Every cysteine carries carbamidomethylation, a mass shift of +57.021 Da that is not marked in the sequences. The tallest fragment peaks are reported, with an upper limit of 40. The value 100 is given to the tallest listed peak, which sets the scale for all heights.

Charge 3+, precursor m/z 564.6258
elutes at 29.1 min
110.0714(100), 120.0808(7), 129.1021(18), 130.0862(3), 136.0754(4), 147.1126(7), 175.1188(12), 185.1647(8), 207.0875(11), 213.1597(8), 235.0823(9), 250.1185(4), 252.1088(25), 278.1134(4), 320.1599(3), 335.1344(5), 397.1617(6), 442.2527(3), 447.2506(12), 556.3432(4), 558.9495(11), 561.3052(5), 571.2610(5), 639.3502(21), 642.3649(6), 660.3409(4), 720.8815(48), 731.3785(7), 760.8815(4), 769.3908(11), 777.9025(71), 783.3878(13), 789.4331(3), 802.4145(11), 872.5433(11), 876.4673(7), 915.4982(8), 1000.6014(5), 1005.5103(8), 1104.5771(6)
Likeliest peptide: HNYGVVESFTVQRR
Reliability: fairly high
Other contenders: nothing close
Modified residues: none
Precursor error: +1.0 ppm
Backbone bonds with an ion: 6 of 13
Measured neutral mass: 1690.856 Da
Annotated peaks: 175.1188 = y1+; 447.2506 = y7++; 561.3052 = y9++; 639.3502 = y11++; 720.8815 = y12++; 777.9025 = y13++; 252.1088 = b2+; 571.2610 = b5+; 442.2527 = y3-NH3+; 642.3649 = y5-NH3+; 789.4331 = y6-NH3+; 876.4673 = y7-NH3+; 1005.5103 = y8-NH3+; 1104.5771 = y9-NH3+; 769.3908 = y13-NH3++; 235.0823 = b2-NH3+; 397.1617 = b3-H2O+; 558.9495 = precursor-NH3+++; 250.1185 = int NY-CO; 278.1134 = int NY; 320.1599 = int YGV; 335.1344 = int NYG; 110.0714 = immonium H; 120.0808 = immonium F; 136.0754 = immonium Y

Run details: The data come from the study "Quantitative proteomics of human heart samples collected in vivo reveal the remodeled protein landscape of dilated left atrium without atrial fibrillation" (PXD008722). This sample is of Homo sapiens origin. Recorded for this sample: material: right atrium biopsy; clinical group: mitral valve regurgitation; fraction: 1. Proteolytic enzyme: trypsin. The peptide ions were fragmented by HCD; the mass spectrometer was Q Exactive.